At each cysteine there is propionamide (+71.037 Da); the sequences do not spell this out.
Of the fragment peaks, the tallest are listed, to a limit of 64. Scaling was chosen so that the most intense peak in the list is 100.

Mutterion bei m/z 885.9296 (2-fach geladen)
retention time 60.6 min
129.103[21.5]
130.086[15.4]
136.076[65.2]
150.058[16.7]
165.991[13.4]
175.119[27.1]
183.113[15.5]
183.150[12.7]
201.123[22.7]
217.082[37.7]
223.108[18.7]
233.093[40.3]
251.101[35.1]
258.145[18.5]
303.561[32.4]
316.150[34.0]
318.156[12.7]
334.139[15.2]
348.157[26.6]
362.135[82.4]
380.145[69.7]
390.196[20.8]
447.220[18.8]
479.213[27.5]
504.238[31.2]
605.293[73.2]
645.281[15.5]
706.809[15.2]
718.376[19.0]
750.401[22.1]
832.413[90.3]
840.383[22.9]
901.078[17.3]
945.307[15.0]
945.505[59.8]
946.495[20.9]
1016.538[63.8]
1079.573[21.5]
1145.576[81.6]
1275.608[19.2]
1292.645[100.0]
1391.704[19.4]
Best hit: YSEVFEAINITNNEK
Estimated probability: 0.99
Modifications: none; Elemental formula: C78H119N19O28; Explained intensity: 77%; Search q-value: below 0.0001; Residues the ladder does not order: Y1-S2, N13-K15
Matched peaks: 1292.645 y11; 832.413 y7; 362.135 b3-H2O; 1145.576 y10; 605.293 y5; 380.145 b3; 136.076 imm. Y; 1016.538 y9; 945.505 y8; 233.093 b2-H2O; 217.082 internal SE; 251.101 b2; 316.150 internal SEV; 504.238 y4; 479.213 b4; 348.157 internal FEA; 129.103 y1-H2O; 390.196 y3; 1391.704 y12; 1275.608 y11-NH3; 718.376 y6; 447.220 internal VFEA; 223.108 a2; 258.145 y2-H2O; 130.086 y1-NH3

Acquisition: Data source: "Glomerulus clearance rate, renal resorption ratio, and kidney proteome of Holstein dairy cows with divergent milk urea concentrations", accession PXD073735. The specimen is from Bos taurus. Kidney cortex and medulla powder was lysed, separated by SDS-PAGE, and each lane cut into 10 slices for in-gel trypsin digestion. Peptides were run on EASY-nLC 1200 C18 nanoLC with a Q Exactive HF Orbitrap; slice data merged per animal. Peptides were generated by digestion with trypsin. Spectra were acquired on Q Exactive HF.